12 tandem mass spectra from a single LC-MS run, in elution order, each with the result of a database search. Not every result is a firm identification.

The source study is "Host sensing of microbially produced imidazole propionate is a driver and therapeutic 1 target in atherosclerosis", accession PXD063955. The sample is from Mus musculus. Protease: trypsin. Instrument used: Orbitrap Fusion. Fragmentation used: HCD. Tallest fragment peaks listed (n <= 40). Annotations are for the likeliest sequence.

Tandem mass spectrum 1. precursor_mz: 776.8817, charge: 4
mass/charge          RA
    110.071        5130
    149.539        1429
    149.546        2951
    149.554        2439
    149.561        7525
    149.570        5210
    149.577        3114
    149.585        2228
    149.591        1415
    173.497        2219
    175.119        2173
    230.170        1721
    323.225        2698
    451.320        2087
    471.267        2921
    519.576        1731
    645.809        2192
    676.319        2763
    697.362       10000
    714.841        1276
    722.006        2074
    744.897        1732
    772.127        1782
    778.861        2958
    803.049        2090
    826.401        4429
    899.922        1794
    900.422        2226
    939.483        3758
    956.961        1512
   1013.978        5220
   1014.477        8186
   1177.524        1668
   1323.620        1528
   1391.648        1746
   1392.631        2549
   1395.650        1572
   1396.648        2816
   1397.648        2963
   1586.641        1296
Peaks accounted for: {"110.071": "imm H", "175.119": "y1", "471.267": "y4", "519.576": "b10(3+)", "645.809": "b8(2+)", "676.319": "b14(3+)", "697.362": "y6", "722.006": "b15(3+)", "772.127": "parent-NH3(4+)", "778.861": "b10(2+)", "826.401": "y7", "899.922": "b12(2+)", "900.422": "b12(2+) 13C", "939.483": "y8", "1013.978": "b14(2+)", "1014.477": "b14(2+) 13C"}
What it could be:
- [TMTpro]-ETPREDEEHELELDHLEPEPQAR as its M+2 isotope [90%]
Elemental formula: C125[13C]7H205N35[15N]2O49
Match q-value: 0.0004

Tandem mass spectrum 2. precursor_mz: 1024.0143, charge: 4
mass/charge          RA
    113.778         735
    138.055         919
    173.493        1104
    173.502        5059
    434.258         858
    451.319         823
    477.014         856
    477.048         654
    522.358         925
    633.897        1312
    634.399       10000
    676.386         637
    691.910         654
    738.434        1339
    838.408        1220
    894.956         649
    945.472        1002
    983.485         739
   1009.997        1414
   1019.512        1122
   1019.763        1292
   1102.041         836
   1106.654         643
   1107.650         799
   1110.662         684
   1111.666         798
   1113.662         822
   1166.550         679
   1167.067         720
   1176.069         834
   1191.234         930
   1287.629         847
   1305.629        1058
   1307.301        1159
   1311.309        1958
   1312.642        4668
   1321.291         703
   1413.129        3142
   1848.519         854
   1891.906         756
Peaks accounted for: {"434.258": "b1", "451.319": "y1", "522.358": "y2", "634.399": "y6(2+)", "676.386": "b3", "691.910": "y7(2+)", "738.434": "y4", "838.408": "b11(2+)", "894.956": "b12(2+)", "945.472": "b13(2+)", "1009.997": "b14(2+)", "1019.512": "parent-NH3(4+)", "1019.763": "parent-NH3(4+) 13C", "1166.550": "b17-H2O(2+)", "1413.129": "b21(2+)"}
What it could be:
- [TMTpro]-ELENRPQENTC[Carbamidomethyl]ITETTEAC[Carbamidomethyl]EDPK[TMTpro]SEAK[TMTpro] as its M+1 isotope [90%]
Elemental formula: C151[13C]21H282N40[15N]6O63S2
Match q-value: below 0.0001

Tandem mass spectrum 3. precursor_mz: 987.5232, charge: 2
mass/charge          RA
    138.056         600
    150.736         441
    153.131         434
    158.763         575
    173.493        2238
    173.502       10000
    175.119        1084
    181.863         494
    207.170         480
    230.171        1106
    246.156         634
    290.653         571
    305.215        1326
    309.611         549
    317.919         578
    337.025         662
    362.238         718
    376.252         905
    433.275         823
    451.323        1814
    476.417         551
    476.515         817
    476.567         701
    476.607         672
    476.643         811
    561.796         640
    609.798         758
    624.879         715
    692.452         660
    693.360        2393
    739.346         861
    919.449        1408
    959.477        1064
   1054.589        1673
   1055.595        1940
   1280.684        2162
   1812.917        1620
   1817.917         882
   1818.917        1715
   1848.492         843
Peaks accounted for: {"175.119": "y1", "246.156": "y2", "305.215": "intact tag", "362.238": "b1", "433.275": "b2", "693.360": "b4", "919.449": "b6", "1054.589": "y9", "1055.595": "y9 13C", "1280.684": "y11"}
What it could be:
- [TMTpro]-GAMEPEPEVLLQEAR as its M+1 isotope [90%]
Elemental formula: C79[13C]7H142N20[15N]2O28S
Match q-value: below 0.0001

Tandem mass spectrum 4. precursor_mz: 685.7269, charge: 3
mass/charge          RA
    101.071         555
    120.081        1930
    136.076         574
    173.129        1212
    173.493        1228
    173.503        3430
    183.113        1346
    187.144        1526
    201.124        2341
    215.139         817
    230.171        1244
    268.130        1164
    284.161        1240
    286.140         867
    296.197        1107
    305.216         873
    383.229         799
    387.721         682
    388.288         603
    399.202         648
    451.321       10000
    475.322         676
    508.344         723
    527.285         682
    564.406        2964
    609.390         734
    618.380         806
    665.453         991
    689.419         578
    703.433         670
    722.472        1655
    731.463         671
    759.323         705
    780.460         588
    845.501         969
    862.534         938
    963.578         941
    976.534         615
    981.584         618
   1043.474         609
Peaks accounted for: {"101.071": "imm Q", "120.081": "imm F", "173.129": "a2", "183.113": "b2-H2O", "187.144": "int(TL-CO)", "201.124": "b2", "215.139": "int(TL)", "268.130": "int(PST-H2O)", "286.140": "int(PST)", "296.197": "b3-H2O", "305.216": "intact tag", "383.229": "b4-H2O", "451.321": "y1", "527.285": "int(PSTLQ)", "564.406": "y2", "665.453": "y3", "722.472": "y4", "862.534": "y6-H2O", "963.578": "y7-H2O", "981.584": "y7"}
What it could be:
- VTLSFPSTLQTGTGTLK[TMTpro] [90%]
Elemental formula: C86[13C]7H156N20[15N]2O29
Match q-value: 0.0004

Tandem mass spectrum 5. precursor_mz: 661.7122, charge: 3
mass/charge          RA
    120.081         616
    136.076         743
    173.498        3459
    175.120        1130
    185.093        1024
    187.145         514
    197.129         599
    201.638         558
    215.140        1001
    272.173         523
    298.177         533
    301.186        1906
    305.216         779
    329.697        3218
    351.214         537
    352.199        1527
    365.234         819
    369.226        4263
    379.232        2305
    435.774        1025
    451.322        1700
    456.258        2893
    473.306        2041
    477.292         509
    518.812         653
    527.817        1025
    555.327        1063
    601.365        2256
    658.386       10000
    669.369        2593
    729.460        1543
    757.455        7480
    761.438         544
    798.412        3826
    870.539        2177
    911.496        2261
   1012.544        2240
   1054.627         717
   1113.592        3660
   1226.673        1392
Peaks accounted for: {"175.120": "y1", "185.093": "int(SP)", "187.145": "int(IT-CO)", "197.129": "int(IT-H2O)", "215.140": "int(IT)", "272.173": "y2", "305.216": "intact tag", "351.214": "y3-H2O", "352.199": "y3-NH3", "369.226": "y3", "456.258": "y4", "473.306": "b2", "555.327": "y5", "601.365": "b3", "658.386": "b4", "669.369": "y6", "729.460": "a5", "757.455": "b5", "798.412": "y7", "870.539": "b6", "911.496": "y8", "1012.544": "y9", "1054.627": "b8-H2O", "1113.592": "y10", "1226.673": "y11"}
What it could be:
- [TMTpro]-PAQGVITTLENVSPPR [99%]
Elemental formula: C81[13C]7H148N22[15N]2O27
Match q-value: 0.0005

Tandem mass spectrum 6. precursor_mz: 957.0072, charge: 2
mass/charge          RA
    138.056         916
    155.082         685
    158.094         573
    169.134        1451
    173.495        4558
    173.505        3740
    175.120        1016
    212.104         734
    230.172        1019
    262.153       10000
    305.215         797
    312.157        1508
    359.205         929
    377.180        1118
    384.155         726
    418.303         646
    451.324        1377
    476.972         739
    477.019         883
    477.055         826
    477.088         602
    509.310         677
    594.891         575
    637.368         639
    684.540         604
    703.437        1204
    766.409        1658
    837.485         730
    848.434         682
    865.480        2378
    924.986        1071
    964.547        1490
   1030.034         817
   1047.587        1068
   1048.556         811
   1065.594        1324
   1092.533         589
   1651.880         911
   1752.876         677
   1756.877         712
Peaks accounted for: {"158.094": "y1-NH3", "175.120": "y1", "212.104": "int(PN)", "262.153": "y2", "305.215": "intact tag", "377.180": "y3", "509.310": "b2", "637.368": "b3", "766.409": "b4", "837.485": "a5", "848.434": "y7", "865.480": "b5", "964.547": "b6", "1047.587": "b7-H2O", "1048.556": "y9", "1065.594": "b7", "1651.880": "b12"}
What it could be:
- [TMTpro]-GFQEVVTPNIFN[Deamidated]SR [99%]
Elemental formula: C80[13C]7H134N20[15N]2O26
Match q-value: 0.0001

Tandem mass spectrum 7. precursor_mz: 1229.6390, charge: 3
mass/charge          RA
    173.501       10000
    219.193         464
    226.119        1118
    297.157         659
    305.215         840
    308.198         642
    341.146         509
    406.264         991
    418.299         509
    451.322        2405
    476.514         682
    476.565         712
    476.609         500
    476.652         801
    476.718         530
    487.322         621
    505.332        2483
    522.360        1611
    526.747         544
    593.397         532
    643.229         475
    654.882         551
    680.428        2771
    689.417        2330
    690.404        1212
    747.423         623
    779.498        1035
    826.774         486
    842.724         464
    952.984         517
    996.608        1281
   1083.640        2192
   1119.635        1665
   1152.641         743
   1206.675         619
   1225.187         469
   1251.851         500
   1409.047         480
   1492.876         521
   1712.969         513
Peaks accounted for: {"226.119": "int(PQ)", "297.157": "int(PQA)", "305.215": "intact tag", "308.198": "int(PPI)", "341.146": "int(PDQ)", "406.264": "b1", "451.322": "y1", "487.322": "b2-H2O", "505.332": "b2", "522.360": "y2", "593.397": "y3", "680.428": "y4", "689.417": "b4", "779.498": "y5", "996.608": "b7", "1083.640": "b8", "1119.635": "y8", "1206.675": "y9", "1492.876": "b12"}
What it could be:
- [TMTpro]-TVPSPPISPQALVEGENDEQSSPDQVSAAK[TMTpro] as its M+1 isotope [80%]
- [TMTpro]-TVPSPPISPQALVEGEN[Deamidated]DEQSSPDQVSAAK[TMTpro] [10%]
A deamidated peptide is hard to tell from a heavier isotope of the unmodified one.

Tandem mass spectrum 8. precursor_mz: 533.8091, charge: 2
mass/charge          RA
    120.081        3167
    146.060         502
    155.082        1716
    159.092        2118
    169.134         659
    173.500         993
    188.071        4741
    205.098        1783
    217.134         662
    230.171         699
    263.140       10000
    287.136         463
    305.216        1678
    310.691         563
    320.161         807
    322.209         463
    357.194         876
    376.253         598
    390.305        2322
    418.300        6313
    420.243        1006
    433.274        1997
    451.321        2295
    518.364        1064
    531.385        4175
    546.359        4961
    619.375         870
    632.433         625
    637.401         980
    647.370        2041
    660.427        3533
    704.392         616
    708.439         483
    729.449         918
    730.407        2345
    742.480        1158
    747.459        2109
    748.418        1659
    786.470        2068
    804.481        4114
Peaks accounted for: {"120.081": "imm F", "155.082": "int(GP)", "263.140": "y2", "305.216": "intact tag", "320.161": "y3", "390.305": "a1", "418.300": "b1", "531.385": "b2", "632.433": "a3", "660.427": "b3", "729.449": "b4-H2O", "747.459": "b4", "786.470": "b5-H2O", "804.481": "b5"}
What it could be:
- [TMTpro]-ILESGPF [95%]
Elemental formula: C44[13C]7H80N8[15N]2O14
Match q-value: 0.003

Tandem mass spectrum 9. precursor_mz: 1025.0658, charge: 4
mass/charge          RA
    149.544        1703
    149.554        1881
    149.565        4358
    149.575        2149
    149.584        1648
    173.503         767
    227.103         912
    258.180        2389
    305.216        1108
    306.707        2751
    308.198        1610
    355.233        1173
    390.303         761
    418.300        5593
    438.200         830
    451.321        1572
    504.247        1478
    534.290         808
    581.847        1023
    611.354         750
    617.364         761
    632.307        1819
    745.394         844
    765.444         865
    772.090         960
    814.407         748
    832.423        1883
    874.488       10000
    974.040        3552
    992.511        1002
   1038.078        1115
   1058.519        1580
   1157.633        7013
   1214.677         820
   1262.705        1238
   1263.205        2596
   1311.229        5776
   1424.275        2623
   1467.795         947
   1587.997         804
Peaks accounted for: {"227.103": "int(PE)", "305.216": "intact tag", "308.198": "int(PPL)", "390.303": "a1", "418.300": "b1", "438.200": "int(PPDQ)", "504.247": "int(PPPPD)", "632.307": "int(PPPPDQ)", "772.090": "y22(3+)", "874.488": "y25(3+)", "974.040": "y18(2+)", "1038.078": "y19(2+)", "1157.633": "y22(2+)", "1262.705": "y24(2+)", "1263.205": "y24(2+) 13C", "1311.229": "y25(2+)", "1424.275": "y27(2+)", "1467.795": "y28(2+)"}
What it could be:
- [TMTpro]-LPPPPDQLSPEPPLPAAQPLTSASTLTRPEVPQPPR as its M+1 isotope [60%]

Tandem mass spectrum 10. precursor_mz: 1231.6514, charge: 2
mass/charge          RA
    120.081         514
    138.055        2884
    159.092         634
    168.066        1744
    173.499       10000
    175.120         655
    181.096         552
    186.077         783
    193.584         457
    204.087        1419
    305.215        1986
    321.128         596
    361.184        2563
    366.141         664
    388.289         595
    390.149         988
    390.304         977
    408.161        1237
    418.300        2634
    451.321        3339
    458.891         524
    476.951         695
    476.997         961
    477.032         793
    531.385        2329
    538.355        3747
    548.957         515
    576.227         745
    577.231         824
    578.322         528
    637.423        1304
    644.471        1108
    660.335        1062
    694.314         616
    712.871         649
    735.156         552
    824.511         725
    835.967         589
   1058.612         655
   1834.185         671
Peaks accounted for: {"175.120": "y1", "305.215": "intact tag", "361.184": "y3", "390.304": "a1", "418.300": "b1", "531.385": "b2", "644.471": "b3", "660.335": "y6"}
What it could be:
- [TMTpro]-ILLQGTPVAQMTEDAIDGER as its M+1 isotope [90%]
Elemental formula: C99[13C]7H178N26[15N]2O36S
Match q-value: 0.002

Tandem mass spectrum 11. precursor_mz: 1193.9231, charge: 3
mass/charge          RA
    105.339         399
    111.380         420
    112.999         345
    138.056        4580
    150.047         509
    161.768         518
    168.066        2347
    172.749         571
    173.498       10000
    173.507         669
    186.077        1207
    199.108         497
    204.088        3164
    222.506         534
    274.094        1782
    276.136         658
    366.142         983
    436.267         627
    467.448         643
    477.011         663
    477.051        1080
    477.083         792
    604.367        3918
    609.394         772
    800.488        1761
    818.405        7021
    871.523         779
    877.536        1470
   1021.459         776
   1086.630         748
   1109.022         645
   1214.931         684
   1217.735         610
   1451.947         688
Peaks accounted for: {"604.367": "b3", "800.488": "b5", "818.405": "y8", "871.523": "b6"}
What it could be:
- [TMTpro]-DALPVASQWGSSLNPFEDVQISDPGATTESR as its M+1 isotope [55%]

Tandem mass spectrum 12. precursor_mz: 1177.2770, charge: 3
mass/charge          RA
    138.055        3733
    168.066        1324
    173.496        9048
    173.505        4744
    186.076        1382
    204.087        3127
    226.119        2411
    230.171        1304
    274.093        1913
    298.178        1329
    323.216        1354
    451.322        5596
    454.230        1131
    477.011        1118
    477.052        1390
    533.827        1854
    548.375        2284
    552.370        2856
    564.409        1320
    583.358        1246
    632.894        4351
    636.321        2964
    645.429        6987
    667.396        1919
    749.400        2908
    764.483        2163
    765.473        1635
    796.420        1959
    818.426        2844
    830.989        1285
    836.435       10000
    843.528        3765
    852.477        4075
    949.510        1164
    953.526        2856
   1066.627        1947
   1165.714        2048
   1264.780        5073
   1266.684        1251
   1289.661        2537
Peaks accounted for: {"298.178": "int(LSP)", "451.322": "y1", "454.230": "int(PPTSA)", "552.370": "y2", "636.321": "b3", "667.396": "y3", "749.400": "b4", "796.420": "y12-H2O(2+)", "818.426": "b5-H2O", "836.435": "b5", "852.477": "y5", "953.526": "y6", "1266.684": "y9", "1289.661": "b10"}
What it could be:
- [TMTpro]-DSELSPPTSAPSLVSFDDLAELTGQDTK[TMTpro] as its M+1 isotope [90%]
Elemental formula: C141[13C]14H248N32[15N]4O56
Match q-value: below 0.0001